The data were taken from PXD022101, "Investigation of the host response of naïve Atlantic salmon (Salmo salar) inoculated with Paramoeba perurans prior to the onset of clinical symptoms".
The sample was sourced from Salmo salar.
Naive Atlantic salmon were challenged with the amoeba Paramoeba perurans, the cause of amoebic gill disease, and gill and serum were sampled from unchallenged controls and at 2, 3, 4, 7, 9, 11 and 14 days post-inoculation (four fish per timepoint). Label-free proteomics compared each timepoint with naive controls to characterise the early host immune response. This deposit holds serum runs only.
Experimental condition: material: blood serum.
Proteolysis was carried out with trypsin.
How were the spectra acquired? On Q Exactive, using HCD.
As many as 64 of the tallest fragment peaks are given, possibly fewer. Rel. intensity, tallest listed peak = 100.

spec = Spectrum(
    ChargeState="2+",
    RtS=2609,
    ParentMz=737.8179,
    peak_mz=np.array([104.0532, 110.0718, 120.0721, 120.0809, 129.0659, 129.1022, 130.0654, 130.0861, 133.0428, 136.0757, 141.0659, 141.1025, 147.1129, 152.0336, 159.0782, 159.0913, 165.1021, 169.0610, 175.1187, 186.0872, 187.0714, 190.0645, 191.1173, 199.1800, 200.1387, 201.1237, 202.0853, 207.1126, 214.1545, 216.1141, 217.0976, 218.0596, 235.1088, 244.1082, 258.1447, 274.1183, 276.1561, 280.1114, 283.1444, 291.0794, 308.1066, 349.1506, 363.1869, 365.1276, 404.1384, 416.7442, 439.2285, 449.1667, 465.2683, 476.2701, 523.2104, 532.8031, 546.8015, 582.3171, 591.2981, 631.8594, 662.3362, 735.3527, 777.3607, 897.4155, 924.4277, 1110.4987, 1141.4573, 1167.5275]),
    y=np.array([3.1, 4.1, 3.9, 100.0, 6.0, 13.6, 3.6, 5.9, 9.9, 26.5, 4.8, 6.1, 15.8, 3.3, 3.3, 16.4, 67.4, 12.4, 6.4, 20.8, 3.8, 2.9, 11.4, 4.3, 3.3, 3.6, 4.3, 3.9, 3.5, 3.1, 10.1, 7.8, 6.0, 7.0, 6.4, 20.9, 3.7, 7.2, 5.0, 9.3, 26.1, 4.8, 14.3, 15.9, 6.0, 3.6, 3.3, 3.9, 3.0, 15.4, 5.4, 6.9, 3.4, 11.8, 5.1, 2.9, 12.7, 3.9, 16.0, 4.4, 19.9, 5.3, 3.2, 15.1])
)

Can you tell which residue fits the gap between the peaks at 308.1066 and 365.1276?
The gap comes to 57.0210. The residue that fits is glycine (G), residue mass 57.0215.

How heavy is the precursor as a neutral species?
The neutral mass is 1473.621 Da, from (m/z − 1.00728) × 2.

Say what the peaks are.
* 120.0809 = imm. F
* 129.1022 = y1-H2O
* 130.0861 = y1-NH3
* 133.0428 = imm. C(cam)
* 147.1129 = y1
* 159.0782 = internal DA-CO
* 159.0913 = imm. W
* 187.0714 = internal DA
* 190.0645 = internal C(cam)G-CO
* 201.1237 = internal LS
* 216.1141 = internal GW-CO
* 218.0596 = internal C(cam)G
* 244.1082 = internal GW
* 258.1447 = y2-H2O
* 276.1561 = y2
* 280.1114 = a2
* 308.1066 = b2
* 363.1869 = y3
* 365.1276 = b3
* 404.1384 = internal C(cam)GW
* 449.1667 = internal FDAD
* 476.2701 = y4
* 591.2981 = y5
* 662.3362 = y6
* 777.3607 = y7
* 924.4277 = y8
* 1110.4987 = y9
* 1167.5275 = y10

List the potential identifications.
{"FC(cam)GWFDADLSEK": "near certain"}

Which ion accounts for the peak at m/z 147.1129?
m/z: 147.1129 | Ion: y1 | Description: the last residue (K), charge 1+